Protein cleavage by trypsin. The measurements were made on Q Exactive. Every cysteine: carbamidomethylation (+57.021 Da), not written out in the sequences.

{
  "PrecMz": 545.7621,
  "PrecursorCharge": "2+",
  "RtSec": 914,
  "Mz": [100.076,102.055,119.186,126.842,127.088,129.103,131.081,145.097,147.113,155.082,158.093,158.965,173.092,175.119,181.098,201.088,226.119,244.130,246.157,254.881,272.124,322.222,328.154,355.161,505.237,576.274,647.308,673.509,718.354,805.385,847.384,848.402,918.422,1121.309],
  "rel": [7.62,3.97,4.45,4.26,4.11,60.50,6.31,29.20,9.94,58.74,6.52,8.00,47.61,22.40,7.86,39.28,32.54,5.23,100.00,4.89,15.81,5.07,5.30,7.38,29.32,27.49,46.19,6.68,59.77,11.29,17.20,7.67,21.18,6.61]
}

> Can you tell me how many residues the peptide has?
Number of residues: 12.

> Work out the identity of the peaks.
m/z 175.12: y_1
m/z 246.16: y_2
m/z 505.24: y_5
m/z 576.27: y_6
m/z 647.31: y_7
m/z 718.35: y_8
m/z 847.38: y_9
m/z 918.42: y_10
m/z 173.09: b_2
m/z 244.13: b_3
m/z 158.09: y_1-17
m/z 155.08: b_2-18
m/z 226.12: b_3-18
m/z 355.16: b_4-18
m/z 145.10: a_2
m/z 201.09: AE internal
m/z 272.12: AEA internal
m/z 102.06: imm(E)

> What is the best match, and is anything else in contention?
ATAEAAAGSDAR
Confidence: 99%
Other possibilities: nothing close

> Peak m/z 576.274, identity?
m/z 576.274 = y_6; the last 6 residues (AGSDAR), charge 1+.